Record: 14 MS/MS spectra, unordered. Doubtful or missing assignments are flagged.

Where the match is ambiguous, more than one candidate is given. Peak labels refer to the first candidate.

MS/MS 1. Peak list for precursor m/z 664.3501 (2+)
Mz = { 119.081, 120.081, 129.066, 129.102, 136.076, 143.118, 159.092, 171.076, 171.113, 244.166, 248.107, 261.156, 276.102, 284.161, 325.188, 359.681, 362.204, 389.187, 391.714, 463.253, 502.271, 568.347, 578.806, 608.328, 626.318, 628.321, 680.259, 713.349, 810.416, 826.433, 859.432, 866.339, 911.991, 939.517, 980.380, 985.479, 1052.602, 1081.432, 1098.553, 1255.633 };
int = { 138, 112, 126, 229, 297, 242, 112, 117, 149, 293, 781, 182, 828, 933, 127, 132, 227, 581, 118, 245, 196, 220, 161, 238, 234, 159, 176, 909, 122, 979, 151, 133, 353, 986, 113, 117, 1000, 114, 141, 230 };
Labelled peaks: 261.156 [y2], 362.204 [y3], 463.253 [y4], 626.318 [y5], 713.349 [y6], 826.433 [y7], 939.517 [y8], 1052.602 [y9], 276.102 [b2], 389.187 [b3], 502.271 [b4], 129.102 [y1-H2O], 248.107 [a2], 136.076 [immonium Y]
Best match: TC[Propionamide]LLISYTTNK
Reliability: 75%

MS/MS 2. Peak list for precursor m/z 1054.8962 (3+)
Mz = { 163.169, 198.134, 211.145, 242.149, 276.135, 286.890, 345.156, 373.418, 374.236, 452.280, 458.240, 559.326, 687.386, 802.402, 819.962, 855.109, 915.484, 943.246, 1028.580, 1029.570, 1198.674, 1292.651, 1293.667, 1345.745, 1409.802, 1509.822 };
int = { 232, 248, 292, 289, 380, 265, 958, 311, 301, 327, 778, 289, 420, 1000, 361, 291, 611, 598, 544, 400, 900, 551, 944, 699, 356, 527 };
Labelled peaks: 374.236 [y3], 559.326 [y5], 687.386 [y6], 802.402 [y7], 915.484 [y8], 458.240 [y8(2+)], 1028.580 [y9], 1198.674 [y11], 1345.745 [y12], 276.135 [b2], 345.156 [b3-H2O], 211.145 [int IP], 242.149 [int LQ]
Best match: FQSIPAQSGQASPLLQYFGILLDQGQLNK isolated at M+1
Reliability: 90%
Mods: none | Share of listed intensity explained: 58% | Taxon: Homo sapiens

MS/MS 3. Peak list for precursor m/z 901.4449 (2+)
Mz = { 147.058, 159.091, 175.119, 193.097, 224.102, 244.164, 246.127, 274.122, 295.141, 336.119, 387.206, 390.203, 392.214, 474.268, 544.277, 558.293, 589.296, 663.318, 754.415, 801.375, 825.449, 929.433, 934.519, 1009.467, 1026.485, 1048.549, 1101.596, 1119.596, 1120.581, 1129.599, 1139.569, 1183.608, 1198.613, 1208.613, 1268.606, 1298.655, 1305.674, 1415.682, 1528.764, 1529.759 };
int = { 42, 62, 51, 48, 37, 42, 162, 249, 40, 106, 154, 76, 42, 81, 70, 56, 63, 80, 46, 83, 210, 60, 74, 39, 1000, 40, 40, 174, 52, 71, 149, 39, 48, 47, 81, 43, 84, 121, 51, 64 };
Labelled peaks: 175.119 [y1], 474.268 [y4], 589.296 [y5], 801.375 [y7], 929.433 [y9], 1026.485 [y10], 1139.569 [y11], 1268.606 [y12], 1415.682 [y13], 1528.764 [y14], 274.122 [b2], 387.206 [b3], 663.318 [b5], 1009.467 [y10-NH3], 147.058 [a1], 246.127 [a2], 390.203 [int IFE], 1529.759 [y14 M+1]
Best match: C[Propionamide]VIFEIPGAPDDEAVR
Reliability: 75%

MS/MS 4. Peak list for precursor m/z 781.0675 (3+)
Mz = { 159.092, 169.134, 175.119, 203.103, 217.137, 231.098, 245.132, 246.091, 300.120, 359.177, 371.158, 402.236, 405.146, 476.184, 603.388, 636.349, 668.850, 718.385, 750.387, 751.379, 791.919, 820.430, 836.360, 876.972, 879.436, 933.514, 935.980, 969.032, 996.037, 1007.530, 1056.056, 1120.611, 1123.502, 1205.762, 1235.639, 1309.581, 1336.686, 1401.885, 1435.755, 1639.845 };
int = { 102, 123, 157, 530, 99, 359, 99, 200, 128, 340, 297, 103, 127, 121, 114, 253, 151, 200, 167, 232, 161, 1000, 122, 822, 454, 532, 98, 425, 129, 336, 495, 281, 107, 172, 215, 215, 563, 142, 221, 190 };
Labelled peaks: 175.119 [y1], 636.349 [y5], 751.379 [y6], 879.436 [y7], 1007.530 [y8], 1120.611 [y9], 1235.639 [y10], 1336.686 [y11], 668.850 [y11(2+)], 1435.755 [y12], 718.385 [y12(2+)], 791.919 [y13(2+)], 1639.845 [y14], 820.430 [y14(2+)], 876.972 [y15(2+)], 933.514 [y16(2+)], 969.032 [y17(2+)], 1056.056 [y18(2+)], 231.098 [b2], 405.146 [b3], 476.184 [b4], 203.103 [a2], 246.091 [int C[Propionamide]A], 359.177 [int C[Propionamide]AL]
Best match: TEC[Propionamide]ALLGFVTDLKQDYQAVR
Reliability: 90%
Mods: propionamide on C3 | Share of listed intensity explained: 79% | Taxon: Homo sapiens

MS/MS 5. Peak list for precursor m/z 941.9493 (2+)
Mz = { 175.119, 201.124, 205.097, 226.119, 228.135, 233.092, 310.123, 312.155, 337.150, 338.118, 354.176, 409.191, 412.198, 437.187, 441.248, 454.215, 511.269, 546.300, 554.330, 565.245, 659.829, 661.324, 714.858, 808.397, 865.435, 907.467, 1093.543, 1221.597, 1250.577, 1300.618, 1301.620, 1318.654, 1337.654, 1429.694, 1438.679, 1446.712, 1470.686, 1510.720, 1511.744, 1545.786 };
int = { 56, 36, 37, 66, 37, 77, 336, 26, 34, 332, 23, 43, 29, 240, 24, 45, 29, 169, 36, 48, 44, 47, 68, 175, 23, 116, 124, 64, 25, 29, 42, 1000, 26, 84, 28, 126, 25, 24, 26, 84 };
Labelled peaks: 175.119 [y1], 546.300 [y5], 661.324 [y6], 808.397 [y7], 907.467 [y8], 1093.543 [y9], 1221.597 [y10], 1318.654 [y11], 659.829 [y11(2+)], 1446.712 [y12], 1545.786 [y13], 338.118 [b2], 437.187 [b3], 565.245 [b4], 1301.620 [y11-NH3], 1429.694 [y12-NH3], 714.858 [y12-H2O(2+)], 310.123 [a2], 409.191 [a3], 226.119 [int QP], 228.135 [int VQ], 354.176 [int QPQ], 412.198 [int PQW], 511.269 [int PQWV]
Best match: C[Propionamide]YVQPQWVFDSVNAR
Reliability: 75%

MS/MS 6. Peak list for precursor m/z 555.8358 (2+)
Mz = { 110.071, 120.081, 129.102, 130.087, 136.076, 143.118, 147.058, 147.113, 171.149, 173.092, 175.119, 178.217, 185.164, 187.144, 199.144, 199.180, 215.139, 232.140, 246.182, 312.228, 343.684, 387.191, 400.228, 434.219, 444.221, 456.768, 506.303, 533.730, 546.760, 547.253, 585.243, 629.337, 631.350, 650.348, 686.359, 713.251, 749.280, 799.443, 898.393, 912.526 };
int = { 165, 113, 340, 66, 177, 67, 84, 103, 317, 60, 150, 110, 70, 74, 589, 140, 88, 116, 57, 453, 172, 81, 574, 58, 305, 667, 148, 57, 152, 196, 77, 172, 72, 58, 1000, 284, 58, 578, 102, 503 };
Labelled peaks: 175.119 [y1], 444.221 [y3], 629.337 [y5], 686.359 [y6], 343.684 [y6(2+)], 799.443 [y7], 400.228 [y7(2+)], 912.526 [y8], 456.768 [y8(2+)], 506.303 [y9(2+)], 199.144 [b2], 312.228 [b3], 171.149 [a2]
Best match: VVLIGGKPD[Carbamidomethyl]R
Reliability: 70%

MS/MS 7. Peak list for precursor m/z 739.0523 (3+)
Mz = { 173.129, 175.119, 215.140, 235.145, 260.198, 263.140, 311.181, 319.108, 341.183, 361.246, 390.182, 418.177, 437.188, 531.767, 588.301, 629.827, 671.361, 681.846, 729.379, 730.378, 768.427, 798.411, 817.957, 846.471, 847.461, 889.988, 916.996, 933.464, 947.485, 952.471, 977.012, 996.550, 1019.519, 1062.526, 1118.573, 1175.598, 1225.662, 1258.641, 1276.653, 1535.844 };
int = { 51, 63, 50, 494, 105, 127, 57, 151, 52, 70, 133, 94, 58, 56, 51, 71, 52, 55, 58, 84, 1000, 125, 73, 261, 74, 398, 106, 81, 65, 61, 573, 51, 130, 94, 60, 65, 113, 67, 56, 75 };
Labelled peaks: 260.198 [y2], 361.246 [y3], 1225.662 [y11], 1535.844 [y14], 768.427 [y14(2+)], 817.957 [y15(2+)], 846.471 [y16(2+)], 889.988 [y17(2+)], 977.012 [y18(2+)], 263.140 [b2], 437.188 [b3], 235.145 [a2], 215.140 [int LT], 311.181 [int PGR], 319.108 [int C[Propionamide]SG], 341.183 [int SGVP], 418.177 [int VC[Propionamide]SG]
Best match: YVC[Propionamide]SGVPGRPPGLEEELTLK
Reliability: 40%

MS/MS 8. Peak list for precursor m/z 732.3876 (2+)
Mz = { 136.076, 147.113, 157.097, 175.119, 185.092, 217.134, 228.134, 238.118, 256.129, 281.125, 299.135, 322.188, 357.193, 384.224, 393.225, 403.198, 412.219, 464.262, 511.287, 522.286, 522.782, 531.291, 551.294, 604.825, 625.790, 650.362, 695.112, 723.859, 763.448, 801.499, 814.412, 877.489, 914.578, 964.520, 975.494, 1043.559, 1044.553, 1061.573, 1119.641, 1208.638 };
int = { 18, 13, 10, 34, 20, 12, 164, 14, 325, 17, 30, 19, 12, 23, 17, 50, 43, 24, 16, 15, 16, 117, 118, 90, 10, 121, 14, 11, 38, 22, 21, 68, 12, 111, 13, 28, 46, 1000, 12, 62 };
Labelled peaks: 175.119 [y1], 322.188 [y2], 393.225 [y3], 464.262 [y4], 551.294 [y5], 650.362 [y6], 763.448 [y7], 877.489 [y8], 964.520 [y9], 1061.573 [y10], 531.291 [y10(2+)], 1208.638 [y11], 604.825 [y11(2+)], 256.129 [b2], 403.198 [b3], 814.412 [b7], 1043.559 [y10-H2O], 1044.553 [y10-NH3], 522.286 [y10-H2O(2+)], 522.782 [y10-NH3(2+)], 238.118 [b2-H2O], 228.134 [a2], 157.097 [int PS-CO], 185.092 [int PS], 281.125 [int PSN-H2O], 299.135 [int PSN], 412.219 [int PSNL], 511.287 [int PSNLV]
Best match: [Formyl]-NIFPSNLVSAAFR
Reliability: 85%
Mods: formylation on the N-terminus | Share of listed intensity explained: 94% | Taxon: Homo sapiens

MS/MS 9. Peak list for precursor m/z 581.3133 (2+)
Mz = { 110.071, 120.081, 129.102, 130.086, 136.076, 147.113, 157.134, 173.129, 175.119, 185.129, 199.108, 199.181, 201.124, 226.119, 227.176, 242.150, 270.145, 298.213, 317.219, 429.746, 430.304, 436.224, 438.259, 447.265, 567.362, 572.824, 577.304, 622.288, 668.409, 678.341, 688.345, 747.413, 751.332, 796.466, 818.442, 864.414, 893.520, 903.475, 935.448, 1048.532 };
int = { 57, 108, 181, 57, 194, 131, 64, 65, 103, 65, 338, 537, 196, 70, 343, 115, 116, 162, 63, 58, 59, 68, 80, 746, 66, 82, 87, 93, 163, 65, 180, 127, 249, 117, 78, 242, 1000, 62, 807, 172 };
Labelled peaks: no assignments
Best match: no confident match

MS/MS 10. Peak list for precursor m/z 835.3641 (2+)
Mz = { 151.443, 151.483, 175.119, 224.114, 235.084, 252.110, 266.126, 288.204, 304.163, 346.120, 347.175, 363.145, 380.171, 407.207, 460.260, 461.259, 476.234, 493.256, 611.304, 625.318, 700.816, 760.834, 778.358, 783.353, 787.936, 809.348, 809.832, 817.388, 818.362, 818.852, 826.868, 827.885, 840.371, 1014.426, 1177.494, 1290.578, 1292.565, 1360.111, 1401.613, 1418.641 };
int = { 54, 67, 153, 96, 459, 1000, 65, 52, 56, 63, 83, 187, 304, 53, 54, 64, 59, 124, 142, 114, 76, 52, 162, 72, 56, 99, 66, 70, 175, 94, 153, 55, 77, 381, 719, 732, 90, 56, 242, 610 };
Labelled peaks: 175.119 [y1], 288.204 [y2], 611.304 [y4], 840.371 [y6], 1014.426 [y7], 1177.494 [y8], 1290.578 [y9], 1418.641 [y10], 778.358 [y11(2+)], 252.110 [b2], 380.171 [b3], 493.256 [b4], 1401.613 [y10-NH3], 700.816 [y10-H2O(2+)], 235.084 [b2-NH3], 363.145 [b3-NH3], 476.234 [b4-NH3], 224.114 [a2], 826.868 [prec-NH3(2+)], 266.126 [int HQ]
Best match: NHQLYC[Propionamide]NDC[Carbamidomethyl]YLR
Reliability: 90%
Mods: propionamide on C6 and carbamidomethylation on C9 | Share of listed intensity explained: 80% | Taxon: Homo sapiens

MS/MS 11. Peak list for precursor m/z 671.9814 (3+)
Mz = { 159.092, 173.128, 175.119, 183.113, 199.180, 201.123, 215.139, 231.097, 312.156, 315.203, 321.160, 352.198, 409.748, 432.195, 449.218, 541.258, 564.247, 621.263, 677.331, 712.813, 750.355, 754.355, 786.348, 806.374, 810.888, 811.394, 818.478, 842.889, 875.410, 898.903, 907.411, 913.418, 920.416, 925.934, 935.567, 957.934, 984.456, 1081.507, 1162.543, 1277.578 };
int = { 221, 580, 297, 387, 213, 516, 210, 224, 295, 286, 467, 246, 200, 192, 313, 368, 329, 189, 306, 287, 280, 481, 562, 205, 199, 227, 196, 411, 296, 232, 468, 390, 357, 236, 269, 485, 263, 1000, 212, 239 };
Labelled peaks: 321.160 [y2], 449.218 [y3], 564.247 [y4], 677.331 [y5], 806.374 [y6], 920.416 [y7], 1277.578 [y10], 712.813 [y11(2+)], 786.348 [y12(2+)], 842.889 [y13(2+)], 907.411 [y14(2+)], 957.934 [y15(2+)], 201.123 [b2], 432.195 [y3-NH3], 810.888 [y13-CH4SO(2+)], 875.410 [y14-CH4SO(2+)], 898.903 [y14-NH3(2+)], 925.934 [y15-CH4SO(2+)], 183.113 [b2-H2O], 312.156 [b3-H2O], 173.128 [a2], 231.097 [int TE], 811.394 [y13-CH4SO(2+) M+1]
Best match: VTELFM[Oxidation]DNKNELDQC[Propionamide]K
Reliability: 75%

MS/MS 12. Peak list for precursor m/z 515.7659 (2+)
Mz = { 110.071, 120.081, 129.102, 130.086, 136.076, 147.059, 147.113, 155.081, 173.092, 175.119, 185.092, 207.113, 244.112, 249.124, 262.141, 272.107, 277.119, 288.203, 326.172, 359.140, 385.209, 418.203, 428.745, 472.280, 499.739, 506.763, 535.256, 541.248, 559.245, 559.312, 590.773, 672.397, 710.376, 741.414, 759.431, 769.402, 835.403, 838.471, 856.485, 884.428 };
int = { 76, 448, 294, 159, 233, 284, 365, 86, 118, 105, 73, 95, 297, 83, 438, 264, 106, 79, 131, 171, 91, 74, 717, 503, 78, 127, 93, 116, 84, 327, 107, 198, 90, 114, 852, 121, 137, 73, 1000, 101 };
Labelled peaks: 147.113 [y1], 262.141 [y2], 472.280 [y4], 559.312 [y5], 672.397 [y6], 759.431 [y7], 856.485 [y8], 428.745 [y8(2+)], 272.107 [b2], 359.140 [b3], 769.402 [b7], 884.428 [b8], 129.102 [y1-H2O], 130.086 [y1-NH3], 741.414 [y7-H2O], 838.471 [y8-H2O], 541.248 [b5-H2O], 147.059 [a1], 244.112 [a2], 506.763 [prec-H2O(2+)], 185.092 [int PS], 326.172 [int PID], 385.209 [int PSLS]
Best match: [Carbamyl]-MPSLSPIDK
Reliability: 85%
Mods: carbamylation on the N-terminus | Share of listed intensity explained: 77% | Taxon: Homo sapiens

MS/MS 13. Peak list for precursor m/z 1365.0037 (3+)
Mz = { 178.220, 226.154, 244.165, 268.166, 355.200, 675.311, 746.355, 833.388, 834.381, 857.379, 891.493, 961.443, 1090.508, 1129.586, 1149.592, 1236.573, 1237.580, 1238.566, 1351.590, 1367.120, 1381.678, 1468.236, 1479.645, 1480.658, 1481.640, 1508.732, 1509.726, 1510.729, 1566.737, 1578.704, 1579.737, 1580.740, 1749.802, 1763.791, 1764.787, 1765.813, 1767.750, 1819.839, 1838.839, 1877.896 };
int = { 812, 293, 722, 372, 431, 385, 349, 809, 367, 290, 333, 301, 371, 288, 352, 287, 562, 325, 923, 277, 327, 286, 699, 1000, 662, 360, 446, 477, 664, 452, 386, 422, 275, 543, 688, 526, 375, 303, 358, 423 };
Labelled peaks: 244.165 [y2], 675.311 [y5], 746.355 [y6], 833.388 [y7], 961.443 [y8], 1236.573 [y10], 1351.590 [y11], 1479.645 [y12], 1578.704 [y13], 1763.791 [y15], 268.166 [b3], 891.493 [b10], 1149.592 [b12], 1508.732 [b16], 1749.802 [b19], 226.154 [y2-H2O], 355.200 [y3-NH3], 1819.839 [b20-NH3], 1480.658 [y12 M+1], 1509.726 [b16 M+1], 1510.729 [b16 M+2], 1764.787 [y15 M+1]
Best match: GPLPSPTAGLEESSGQGPSSPVALLGQVQDFQQSAE[Methyl]C[Carbamidomethyl]QPK
Reliability: 40%

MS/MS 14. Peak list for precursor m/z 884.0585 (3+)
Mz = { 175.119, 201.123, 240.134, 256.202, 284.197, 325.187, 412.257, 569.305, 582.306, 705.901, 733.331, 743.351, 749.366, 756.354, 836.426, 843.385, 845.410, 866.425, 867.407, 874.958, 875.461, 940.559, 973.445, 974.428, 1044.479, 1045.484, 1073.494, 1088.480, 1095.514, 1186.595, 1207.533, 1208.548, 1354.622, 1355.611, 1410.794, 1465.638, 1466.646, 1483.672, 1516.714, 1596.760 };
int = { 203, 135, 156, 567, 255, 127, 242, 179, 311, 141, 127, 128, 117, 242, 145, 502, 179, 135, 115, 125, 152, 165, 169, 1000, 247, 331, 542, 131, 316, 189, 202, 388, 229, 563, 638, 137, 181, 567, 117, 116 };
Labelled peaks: 175.119 [y1], 582.306 [y4], 756.354 [y5], 843.385 [y6], 974.428 [y7], 1073.494 [y8], 1186.595 [y9], 1516.714 [y12], 240.134 [b3-H2O]
Best match: GSLSMDQGDDKSNELVMSC[Propionamide]PYFR
Reliability: 40%

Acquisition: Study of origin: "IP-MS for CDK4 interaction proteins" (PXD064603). organism=Homo sapiens. Recorded for this sample: strain: HEK-293T; material: cells; genotype: Flag-CDK4 overexpression; treatment: anti-Flag immunoprecipitation; time: 48 h after transfection; extract: Flag M2-agarose pull-down, SDS-PAGE. Digestion was done with trypsin. The measurements used Orbitrap Fusion Lumos as the mass spectrometer and HCD for fragmentation.